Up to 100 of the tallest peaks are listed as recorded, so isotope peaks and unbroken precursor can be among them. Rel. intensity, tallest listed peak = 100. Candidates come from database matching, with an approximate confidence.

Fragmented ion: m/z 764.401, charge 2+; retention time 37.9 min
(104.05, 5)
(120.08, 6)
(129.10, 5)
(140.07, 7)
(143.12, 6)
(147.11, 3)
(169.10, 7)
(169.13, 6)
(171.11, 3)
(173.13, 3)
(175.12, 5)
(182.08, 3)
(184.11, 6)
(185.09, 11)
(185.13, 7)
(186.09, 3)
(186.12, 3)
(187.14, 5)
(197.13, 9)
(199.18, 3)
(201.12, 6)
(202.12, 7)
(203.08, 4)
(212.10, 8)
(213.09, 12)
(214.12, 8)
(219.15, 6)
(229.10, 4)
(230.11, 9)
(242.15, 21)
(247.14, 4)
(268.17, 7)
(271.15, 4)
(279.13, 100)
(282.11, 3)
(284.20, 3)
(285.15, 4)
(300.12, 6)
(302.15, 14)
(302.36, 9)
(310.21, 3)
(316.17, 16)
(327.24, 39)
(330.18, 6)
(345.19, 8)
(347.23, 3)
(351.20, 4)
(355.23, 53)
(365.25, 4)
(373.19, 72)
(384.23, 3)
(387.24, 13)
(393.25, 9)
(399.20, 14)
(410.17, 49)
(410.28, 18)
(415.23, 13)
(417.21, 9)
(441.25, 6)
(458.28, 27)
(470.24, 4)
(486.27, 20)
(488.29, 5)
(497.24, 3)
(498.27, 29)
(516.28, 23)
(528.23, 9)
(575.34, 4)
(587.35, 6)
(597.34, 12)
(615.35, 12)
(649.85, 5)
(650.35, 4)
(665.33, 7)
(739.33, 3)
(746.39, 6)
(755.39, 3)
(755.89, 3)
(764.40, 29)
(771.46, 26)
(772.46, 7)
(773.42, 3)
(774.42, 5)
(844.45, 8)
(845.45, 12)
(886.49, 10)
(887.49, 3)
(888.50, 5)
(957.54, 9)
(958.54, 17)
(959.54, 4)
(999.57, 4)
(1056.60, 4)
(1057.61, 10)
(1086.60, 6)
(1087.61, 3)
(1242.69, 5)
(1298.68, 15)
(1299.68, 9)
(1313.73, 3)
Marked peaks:
| m/z | ion |
|---|---|
| 764.40 | prec^2 |
| 771.46 | y7 |
| 1298.68 | y12 |
| 213.09 | b2-NH3 |
| 886.49 | y8 |
| 230.11 | b2 |
| 1299.68 | y12 isotope |
| 212.10 | b2-H2O |
| 202.12 | a2 |
| 772.46 | y7 isotope |
| 1086.60 | y10 |
| 129.10 | y1-H2O |
| 649.85 | y12^2 |
| 650.35 | y12^2 isotope |
| 999.57 | y9 |
| 575.34 | y5 |
| 739.33 | b7-H2O |
| 755.39 | prec-H2O^2 |
| 755.89 | prec-H2O^2 isotope |
| 347.23 | y3 |
| 147.11 | y1 |
| 1087.61 | y10 isotope |
| 887.49 | y8 isotope |
Interpretation: QTPDSLDPVLDSLK [0.90]
Modifications: none; Molecular formula: C66H110N16O25; Theoretical neutral mass: 1526.7828 Da; Explained intensity: 17%; Cleavages seen: 8 of 13; Observed mass: 1526.787 Da; Termini: one end was not made by the enzyme; Order not fixed by the main ion series: Q1-T2, P3-D4, P8-V9, L10-D11, S12-L13

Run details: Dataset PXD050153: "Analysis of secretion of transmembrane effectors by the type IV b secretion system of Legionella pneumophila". The material is from Legionella pneumophila. Peptides were produced with trypsin as the protease. These are HCD spectra acquired on Q Exactive.